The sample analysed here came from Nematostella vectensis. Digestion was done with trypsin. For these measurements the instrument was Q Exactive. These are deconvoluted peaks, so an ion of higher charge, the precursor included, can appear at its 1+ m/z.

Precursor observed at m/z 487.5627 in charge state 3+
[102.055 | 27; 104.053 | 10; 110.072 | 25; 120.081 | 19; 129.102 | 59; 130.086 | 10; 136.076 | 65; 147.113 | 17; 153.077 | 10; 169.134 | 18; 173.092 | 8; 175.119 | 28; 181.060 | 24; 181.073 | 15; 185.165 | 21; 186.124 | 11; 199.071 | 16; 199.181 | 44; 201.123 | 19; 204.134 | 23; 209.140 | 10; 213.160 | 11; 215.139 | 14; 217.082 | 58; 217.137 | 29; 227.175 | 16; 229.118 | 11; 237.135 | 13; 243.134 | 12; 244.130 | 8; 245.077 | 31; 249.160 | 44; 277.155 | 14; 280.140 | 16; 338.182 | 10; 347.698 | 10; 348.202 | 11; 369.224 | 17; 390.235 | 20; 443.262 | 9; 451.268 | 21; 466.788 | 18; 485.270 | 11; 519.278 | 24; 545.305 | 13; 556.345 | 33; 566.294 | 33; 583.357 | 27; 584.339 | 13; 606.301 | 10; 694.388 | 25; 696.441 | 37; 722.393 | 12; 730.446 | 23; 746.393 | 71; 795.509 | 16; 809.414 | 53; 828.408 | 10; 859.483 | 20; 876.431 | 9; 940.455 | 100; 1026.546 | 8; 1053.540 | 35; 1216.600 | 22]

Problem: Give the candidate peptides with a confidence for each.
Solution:
#1 DEYIMDKDIYR (secure)

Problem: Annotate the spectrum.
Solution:
102.055: imm E
104.053: imm M
136.076: imm Y
175.119: y1
217.082: a2
245.077: b2
338.182: y2
347.698: y5++
451.268: y3
566.294: y4
694.388: y5
809.414: y6
940.455: y7
1053.540: y8
1216.600: y9

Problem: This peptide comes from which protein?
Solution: Uncharacterized protein (NEMVEDRAFT_v1g207263, A7S5U6), residues 1115 to 1125; number of other genes with the same peptide: 1.

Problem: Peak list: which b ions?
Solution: b2.